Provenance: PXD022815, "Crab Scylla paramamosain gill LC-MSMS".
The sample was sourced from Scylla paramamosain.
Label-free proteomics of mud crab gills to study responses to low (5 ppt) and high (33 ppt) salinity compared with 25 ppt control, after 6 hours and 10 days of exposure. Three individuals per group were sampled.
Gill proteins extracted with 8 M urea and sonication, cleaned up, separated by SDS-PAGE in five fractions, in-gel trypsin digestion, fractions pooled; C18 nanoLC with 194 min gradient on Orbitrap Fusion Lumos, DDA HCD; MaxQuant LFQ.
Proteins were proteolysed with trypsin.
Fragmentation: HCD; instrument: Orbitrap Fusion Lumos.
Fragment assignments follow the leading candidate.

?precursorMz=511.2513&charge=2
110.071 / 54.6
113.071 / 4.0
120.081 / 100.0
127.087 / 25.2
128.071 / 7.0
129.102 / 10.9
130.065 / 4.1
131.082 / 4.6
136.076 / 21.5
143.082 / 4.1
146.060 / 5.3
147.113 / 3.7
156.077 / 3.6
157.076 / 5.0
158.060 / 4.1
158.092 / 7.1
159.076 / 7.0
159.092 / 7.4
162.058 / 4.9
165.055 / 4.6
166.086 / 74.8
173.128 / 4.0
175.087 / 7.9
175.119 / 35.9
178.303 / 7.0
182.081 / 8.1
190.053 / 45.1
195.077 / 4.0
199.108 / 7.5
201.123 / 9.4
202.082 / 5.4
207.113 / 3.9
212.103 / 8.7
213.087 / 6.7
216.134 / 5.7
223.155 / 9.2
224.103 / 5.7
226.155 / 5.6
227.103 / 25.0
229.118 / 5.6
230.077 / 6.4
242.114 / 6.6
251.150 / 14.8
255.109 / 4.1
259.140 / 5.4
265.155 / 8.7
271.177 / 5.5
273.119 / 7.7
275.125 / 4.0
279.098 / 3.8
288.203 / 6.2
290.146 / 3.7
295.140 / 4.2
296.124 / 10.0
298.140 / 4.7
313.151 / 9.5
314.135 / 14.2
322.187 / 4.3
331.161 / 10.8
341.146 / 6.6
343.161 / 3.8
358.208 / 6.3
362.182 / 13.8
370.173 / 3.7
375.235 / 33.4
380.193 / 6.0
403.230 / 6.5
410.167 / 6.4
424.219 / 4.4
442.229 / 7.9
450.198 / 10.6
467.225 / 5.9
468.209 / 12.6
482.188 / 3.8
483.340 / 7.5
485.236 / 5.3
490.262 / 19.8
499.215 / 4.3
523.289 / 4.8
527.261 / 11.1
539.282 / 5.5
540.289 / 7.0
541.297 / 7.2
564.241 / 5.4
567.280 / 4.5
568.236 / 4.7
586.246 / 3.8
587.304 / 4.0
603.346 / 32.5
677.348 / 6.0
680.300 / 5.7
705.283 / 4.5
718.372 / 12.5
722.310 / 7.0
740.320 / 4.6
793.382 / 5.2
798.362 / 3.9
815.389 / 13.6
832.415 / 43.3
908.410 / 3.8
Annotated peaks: y1 175.119, y2 322.187, y5 680.300, y6 793.382, y7 908.410, b2 229.118, y1-NH3 158.092, a2 201.123, Imm-F 120.081
Best hit: LDINDEFR - 0.95
Calculated monoisotopic mass: 1020.4876 Da
Precursor error: +0.4 ppm
Explained intensity: 16%
Bond coverage: 5 of 7
Neutral mass: 1020.488 Da
Order taken from the database: N4-E6